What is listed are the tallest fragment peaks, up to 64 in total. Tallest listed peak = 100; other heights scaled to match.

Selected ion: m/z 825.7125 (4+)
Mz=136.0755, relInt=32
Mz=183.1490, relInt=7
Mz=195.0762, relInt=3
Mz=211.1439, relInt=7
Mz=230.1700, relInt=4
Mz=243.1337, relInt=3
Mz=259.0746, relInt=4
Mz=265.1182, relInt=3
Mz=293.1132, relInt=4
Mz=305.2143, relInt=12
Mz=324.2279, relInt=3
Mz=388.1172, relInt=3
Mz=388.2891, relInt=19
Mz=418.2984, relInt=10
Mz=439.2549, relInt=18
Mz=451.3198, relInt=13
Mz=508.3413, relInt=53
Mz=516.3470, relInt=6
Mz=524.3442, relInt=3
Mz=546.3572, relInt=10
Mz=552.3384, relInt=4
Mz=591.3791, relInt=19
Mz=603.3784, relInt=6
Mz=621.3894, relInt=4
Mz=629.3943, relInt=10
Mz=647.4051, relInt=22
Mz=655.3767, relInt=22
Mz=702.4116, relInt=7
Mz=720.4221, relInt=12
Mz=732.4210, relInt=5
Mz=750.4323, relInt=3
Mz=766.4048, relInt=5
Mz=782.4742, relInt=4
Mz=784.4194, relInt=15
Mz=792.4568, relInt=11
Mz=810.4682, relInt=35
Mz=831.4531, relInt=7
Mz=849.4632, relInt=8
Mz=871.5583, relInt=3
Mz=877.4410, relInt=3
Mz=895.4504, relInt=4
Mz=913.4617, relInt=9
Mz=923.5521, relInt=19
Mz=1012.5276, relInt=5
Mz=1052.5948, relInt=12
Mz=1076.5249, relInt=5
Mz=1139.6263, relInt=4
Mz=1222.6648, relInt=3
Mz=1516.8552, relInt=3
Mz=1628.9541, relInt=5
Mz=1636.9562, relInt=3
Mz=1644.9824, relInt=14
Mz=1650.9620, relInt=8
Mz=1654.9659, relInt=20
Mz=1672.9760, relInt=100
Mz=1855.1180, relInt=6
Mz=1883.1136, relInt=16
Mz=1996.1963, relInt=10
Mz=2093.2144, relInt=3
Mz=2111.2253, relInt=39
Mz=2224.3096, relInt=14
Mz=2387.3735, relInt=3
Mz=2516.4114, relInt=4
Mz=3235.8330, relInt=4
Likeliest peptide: (tmtpro)-IQTYLESTK(tmtpro)PIIDLYEEM(ox)GK(tmtpro) (99%)
Modified residues: a TMTpro tag on the N-terminus, a TMTpro tag on K9, oxidation on M18 and a TMTpro tag on K20; Monoisotopic mass: 3298.8192 Da; Intensity explained: 88%; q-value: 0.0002; Protein match: UMP-CMP kinase (Cmpk1, Q4KM73); Protein positions: 152-171; Neutral mass: 3298.821 Da; Stretches of unproven order: T8-K9, P10-I11
Matched peaks: 136.0755 is Imm-Y | 183.1490 is internal-PI-CO | 211.1439 is internal-PI | 243.1337 is internal-LE | 265.1182 is internal-TY | 293.1132 is internal-YE | 305.2143 is cleaved tag | 324.2279 is internal-PII | 418.2984 is b1 | 439.2549 is internal-PIID | 451.3198 is y1 | 508.3413 is y2 | 546.3572 is b2 | 552.3384 is internal-PIIDL | 591.3791 is y3-CH4SO | 603.3784 is internal-STK(tmtpro)-H2O | 621.3894 is internal-STK(tmtpro) | 629.3943 is b3-H2O | 647.4051 is b3 | 655.3767 is y3 | 720.4221 is y4-CH4SO | 750.4323 is internal-ESTK(tmtpro) | 766.4048 is y4-H2O | 782.4742 is a4 | 784.4194 is y4 | 792.4568 is b4-H2O | 810.4682 is b4 | 849.4632 is y5-CH4SO | 895.4504 is y5-H2O | 913.4617 is y5 | 923.5521 is b5 | 1012.5276 is y6-CH4SO | 1052.5948 is b6 | 1076.5249 is y6 | 1139.6263 is b7 | 1222.6648 is b8-H2O | 1644.9824 is a9 | 1654.9659 is b9-H2O | 1672.9760 is b9 | 1855.1180 is a11 | 1883.1136 is b11 | 1996.1963 is b12 | 2093.2144 is b13-H2O | 2111.2253 is b13 | 2224.3096 is b14 | 2387.3735 is b15 | 2516.4114 is b16

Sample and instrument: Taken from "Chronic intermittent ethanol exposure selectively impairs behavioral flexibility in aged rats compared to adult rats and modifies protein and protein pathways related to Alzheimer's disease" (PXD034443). The biological source of the sample is Rattus norvegicus. Enzyme used for proteolysis: trypsin. Spectra from Q Exactive HF.